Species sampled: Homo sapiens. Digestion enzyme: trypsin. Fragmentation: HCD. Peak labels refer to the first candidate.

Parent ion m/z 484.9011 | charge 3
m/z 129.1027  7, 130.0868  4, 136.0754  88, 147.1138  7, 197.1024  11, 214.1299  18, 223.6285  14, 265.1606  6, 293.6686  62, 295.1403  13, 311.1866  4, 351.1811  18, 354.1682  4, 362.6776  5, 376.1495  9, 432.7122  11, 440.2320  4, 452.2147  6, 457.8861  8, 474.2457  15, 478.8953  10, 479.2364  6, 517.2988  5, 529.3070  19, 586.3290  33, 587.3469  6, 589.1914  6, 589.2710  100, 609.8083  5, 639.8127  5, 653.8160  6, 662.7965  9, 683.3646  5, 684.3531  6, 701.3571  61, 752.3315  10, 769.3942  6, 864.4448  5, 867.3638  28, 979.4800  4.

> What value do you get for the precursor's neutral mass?
Neutral mass = 3 × (m/z − 1.00728) = 1451.681 Da.

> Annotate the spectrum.
y1 +K 147.1138
y4 +PRE 529.3070
y4++ 265.1606
y5 +G 586.3290
y5++ 293.6686
y6 +N(+0.98) 701.3571
y6++ 351.1811
y7++ +Y 432.7122
b2 +GR 214.1299
b3 +P 311.1866
b4 +Y 474.2457
b5 +D 589.2710
b5++ 295.1403
b6 +Y 752.3315
b7 +N(+0.98) 867.3638
y1-H2O 129.1027
y1-NH3 130.0868
b2-NH3 197.1024
precursor-H2O+++ 478.8953
internal PYD 376.1495
immonium Y 136.0754

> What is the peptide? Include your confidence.
GRPYDYN(+0.98)GPREK
Reliability: 99%

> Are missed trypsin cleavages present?
The chain stayed uncut after R10, which makes 1.

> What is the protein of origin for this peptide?
Protein disulfide-isomerase A4 (PDIA4, P13667), residues 261 to 272.

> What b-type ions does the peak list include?
b2, b3, b4, b5, b6 and b7.

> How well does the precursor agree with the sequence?
Using the theoretical m/z of 484.9004, one obtains an error of +1.5 ppm.